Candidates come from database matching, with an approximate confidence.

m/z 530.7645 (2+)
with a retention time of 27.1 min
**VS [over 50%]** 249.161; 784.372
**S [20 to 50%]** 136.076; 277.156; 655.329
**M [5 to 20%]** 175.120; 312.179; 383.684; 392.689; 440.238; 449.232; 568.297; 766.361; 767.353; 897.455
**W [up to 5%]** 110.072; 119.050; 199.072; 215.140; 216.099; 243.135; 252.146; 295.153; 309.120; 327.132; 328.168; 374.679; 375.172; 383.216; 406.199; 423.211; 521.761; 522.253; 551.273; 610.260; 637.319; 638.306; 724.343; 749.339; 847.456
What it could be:
#1 YIESQGAHR 99%
Modifications: none | Theoretical neutral mass: 1059.5098 Da | Precursor mass error: +4.4 ppm | Matched intensity: 96% | Observed mass: 1059.514 Da
Fragment annotation: 175.120 y_1 +R | 312.179 y_2 +H | 383.216 y_3 +A | 440.238 y_4 +G | 568.297 y_5 +Q | 655.329 y_6 +S | 328.168 y_6(2+) | 784.372 y_7 +E | 392.689 y_7(2+) | 897.455 y_8 +I | 449.232 y_8(2+) | 277.156 b_2 +YI | 406.199 b_3 +E | 295.153 y_2-17 | 423.211 y_4-17 | 551.273 y_5-17 | 637.319 y_6-18 | 638.306 y_6-17 | 766.361 y_7-18 | 767.353 y_7-17 | 383.684 y_7-18(2+) | 249.161 a_2 | 521.761 precursor-18(2+) | 522.253 precursor-17(2+) | 215.140 internal IE-28 | 216.099 internal SQ | 243.135 internal IE | 110.072 imm(H) | 136.076 imm(Y)

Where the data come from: The sample was sourced from Homo sapiens. Fragment ions were generated by HCD.